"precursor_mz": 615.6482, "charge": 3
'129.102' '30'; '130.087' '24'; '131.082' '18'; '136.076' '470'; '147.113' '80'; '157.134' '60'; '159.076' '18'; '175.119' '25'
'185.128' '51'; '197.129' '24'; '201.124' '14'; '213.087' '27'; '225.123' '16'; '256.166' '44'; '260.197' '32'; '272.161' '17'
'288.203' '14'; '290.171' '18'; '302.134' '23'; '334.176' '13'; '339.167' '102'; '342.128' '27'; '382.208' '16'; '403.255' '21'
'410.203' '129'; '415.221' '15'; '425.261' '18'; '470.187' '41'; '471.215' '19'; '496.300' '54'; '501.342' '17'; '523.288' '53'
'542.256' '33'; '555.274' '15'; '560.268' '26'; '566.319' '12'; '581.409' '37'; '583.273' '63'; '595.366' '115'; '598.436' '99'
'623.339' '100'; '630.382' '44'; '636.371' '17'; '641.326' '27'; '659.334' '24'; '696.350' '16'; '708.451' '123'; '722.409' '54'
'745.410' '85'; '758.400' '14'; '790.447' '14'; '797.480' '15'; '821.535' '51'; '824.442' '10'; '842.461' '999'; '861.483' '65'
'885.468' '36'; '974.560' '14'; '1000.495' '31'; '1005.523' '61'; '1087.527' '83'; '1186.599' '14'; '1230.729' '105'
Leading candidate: ASATSAAVVSDYVGYLE[+14.0157]K (prob. 90%)
PTMs: methylation on E17 | Chemical formula: C82H129N19O29 | Theoretical neutral mass: 1843.9204 Da | Mass error: +1.3 ppm | Share of listed intensity explained: 31% | Bond coverage: 12 of 17 | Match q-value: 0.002
Fragment annotation: imm(Y) (136.076) | y5 (623.339) | y9 (1087.527) | y1 (147.113) | y6 (722.409) | y7 (885.468) | b7-18 (542.256) | y8 (1000.495) | y1-18 (129.102) | b8-18 (641.326) | b7 (560.268) | b8 (659.334) | y1-17 (130.087) | internal VSD (302.134) | y3 (403.255) | b6-18 (471.215) | a2 (131.082) | b2 (159.076) | y2 (290.171) | y2-18 (272.161) | y10 (1186.599) | b9 (758.400) | internal GYL (334.176) | y4 (566.319)

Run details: Source organism: Arabidopsis thaliana. Recorded for this sample: strain: Col-0; material: root; treatment: biotin 150 µM, 1 h; extract: streptavidin pull-down of biotinylated proteins. Digest: trypsin. Recorded on Q Exactive HF. Note that fragments of known charge are reported as if singly charged.